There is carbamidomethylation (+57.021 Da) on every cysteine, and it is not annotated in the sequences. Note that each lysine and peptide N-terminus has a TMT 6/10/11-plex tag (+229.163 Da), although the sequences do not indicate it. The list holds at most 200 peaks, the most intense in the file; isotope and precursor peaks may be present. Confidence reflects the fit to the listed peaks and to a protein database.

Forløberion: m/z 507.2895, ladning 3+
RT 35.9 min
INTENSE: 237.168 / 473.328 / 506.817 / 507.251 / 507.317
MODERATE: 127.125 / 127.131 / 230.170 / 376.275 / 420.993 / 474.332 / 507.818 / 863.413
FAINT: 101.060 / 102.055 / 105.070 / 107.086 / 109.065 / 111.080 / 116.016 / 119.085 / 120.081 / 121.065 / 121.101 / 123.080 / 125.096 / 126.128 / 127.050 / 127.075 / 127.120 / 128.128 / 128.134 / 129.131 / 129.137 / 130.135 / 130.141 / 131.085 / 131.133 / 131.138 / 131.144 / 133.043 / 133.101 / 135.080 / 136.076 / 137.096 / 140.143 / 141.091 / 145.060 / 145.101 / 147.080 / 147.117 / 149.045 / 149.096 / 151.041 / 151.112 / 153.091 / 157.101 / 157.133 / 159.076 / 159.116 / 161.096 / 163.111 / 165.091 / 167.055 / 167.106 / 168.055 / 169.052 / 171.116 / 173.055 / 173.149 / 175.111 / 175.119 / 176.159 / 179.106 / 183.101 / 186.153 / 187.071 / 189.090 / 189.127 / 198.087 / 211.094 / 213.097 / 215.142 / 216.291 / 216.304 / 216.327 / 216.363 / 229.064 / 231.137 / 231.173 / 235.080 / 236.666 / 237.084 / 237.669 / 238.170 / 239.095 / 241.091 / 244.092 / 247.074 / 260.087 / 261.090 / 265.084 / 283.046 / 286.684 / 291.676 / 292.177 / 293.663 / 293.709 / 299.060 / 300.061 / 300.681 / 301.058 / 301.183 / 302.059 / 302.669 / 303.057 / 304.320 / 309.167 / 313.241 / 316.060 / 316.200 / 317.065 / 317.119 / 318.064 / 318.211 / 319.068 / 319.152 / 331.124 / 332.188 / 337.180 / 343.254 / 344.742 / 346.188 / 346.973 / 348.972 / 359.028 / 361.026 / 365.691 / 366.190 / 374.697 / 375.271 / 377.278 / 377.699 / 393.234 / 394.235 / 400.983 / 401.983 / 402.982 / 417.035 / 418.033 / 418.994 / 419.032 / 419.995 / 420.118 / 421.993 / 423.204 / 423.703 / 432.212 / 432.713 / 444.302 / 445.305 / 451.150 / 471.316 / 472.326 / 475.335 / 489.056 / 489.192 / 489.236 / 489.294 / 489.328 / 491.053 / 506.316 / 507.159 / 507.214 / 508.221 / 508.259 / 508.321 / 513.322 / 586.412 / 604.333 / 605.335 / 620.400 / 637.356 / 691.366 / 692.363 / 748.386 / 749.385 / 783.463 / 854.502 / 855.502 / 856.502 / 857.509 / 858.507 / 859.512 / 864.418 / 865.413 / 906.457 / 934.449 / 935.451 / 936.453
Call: ITCSGDALPK [99%]
Modified residues: only the fixed ones | Monoisotopic mass: 1518.8482 Da | Error: -1.0 ppm | Explained intensity: 47% | Bonds covered: 9 of 9 | Order not fixed by the main ion series: none
Ions assigned:
y1+ 376.275
y2+ 473.328
y2++ 237.168
y3+ 586.412
y3++ 293.709
b1+ 343.254
b2+ 444.302
b3+ 604.333
b4+ 691.366
b5+ 748.386
b6+ 863.413
b7+ 934.449
a7+ 906.457
int. SG-H2O 127.050
int. SG 145.060
int. DA-CO 159.076
int. GD 173.055
int. DA 187.071
int. GDA 244.092
int. SGD 260.087
int. SGDA 331.124
int. CSGD 420.118
C(cam) immonium 133.043
cleaved tag 230.170
tag reporter 126.128
tag reporter 127.120
tag reporter 127.125
tag reporter 127.131
tag reporter 128.128
tag reporter 128.134
tag reporter 129.131
tag reporter 129.137
tag reporter 130.135
tag reporter 130.141
tag reporter 131.133
tag reporter 131.138
tag reporter 131.144
cleaved tag iso1 231.173
y2++ iso1 237.669
y2++ iso2 238.170
int. SGD iso1 261.090
y1+ iso1 377.278
b2+ iso1 445.305
y2+ iso1 474.332
y2+ iso2 475.335
b3+ iso1 605.335
b5+ iso1 749.385
b6+ iso1 864.418
b6+ iso2 865.413
b7+ iso1 935.451
b7+ iso2 936.453

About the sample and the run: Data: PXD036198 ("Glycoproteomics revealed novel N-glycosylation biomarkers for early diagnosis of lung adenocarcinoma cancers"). This one is from Homo sapiens. Sample conditions: material: blood plasma; extract: HILIC-enriched N-glycopeptides, deglycosylated with PNGase F; mixed groups: stage I lung adenocarcinoma and healthy controls. The digestion used trypsin. MS instrument: Q Exactive HF | fragmentation: HCD.